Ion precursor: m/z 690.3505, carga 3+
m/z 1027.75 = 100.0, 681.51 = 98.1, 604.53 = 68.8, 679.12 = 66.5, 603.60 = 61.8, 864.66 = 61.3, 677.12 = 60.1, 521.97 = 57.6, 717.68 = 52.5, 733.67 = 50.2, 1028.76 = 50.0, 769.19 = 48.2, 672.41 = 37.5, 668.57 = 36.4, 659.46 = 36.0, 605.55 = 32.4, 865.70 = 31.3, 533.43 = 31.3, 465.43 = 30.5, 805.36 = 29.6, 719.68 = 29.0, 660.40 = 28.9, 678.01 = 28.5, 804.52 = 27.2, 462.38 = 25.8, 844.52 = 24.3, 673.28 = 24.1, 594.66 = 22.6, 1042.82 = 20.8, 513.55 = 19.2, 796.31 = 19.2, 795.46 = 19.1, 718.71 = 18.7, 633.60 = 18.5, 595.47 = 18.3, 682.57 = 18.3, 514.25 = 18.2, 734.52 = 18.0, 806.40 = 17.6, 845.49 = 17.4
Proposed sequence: NM(ox)KPEQNAIYFIAADTVK
P(correct): 90%
Mods: oxidation on M2; Formula: C92H145N23O29S; Theoretical neutral mass: 2068.0299 Da; Precursor mass error: -0.1 ppm; Explained intensity: 56%; Cleavages seen: 7 of 17; Order not fixed by the main ion series: N1-A8, D15-K18
Ion assignments: {"1027.75": "y9", "604.53": "y6", "603.60": "b10 2+", "864.66": "y8", "677.12": "b11 2+", "521.97": "b9 2+", "717.68": "y7", "733.67": "b12 2+", "1028.76": "y9 isotope", "769.19": "b13 2+", "605.55": "y6 isotope", "865.70": "y8 isotope", "533.43": "y5", "465.43": "b8 2+", "804.52": "b14 2+", "462.38": "y4", "594.66": "b10-H2O 2+", "718.71": "y7 isotope"}

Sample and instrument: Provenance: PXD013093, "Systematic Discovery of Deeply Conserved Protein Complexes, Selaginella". Taxon: Selaginella moellendorffii. Sample details: run type: fraction series; material: green tissue; extract: native protein extract, size exclusion chromatography; fraction: SEC fraction 12. Enzyme used for proteolysis: trypsin. MS used: Orbitrap Fusion Lumos. Fragment masses are of low resolution, good to about 0.5 m/z.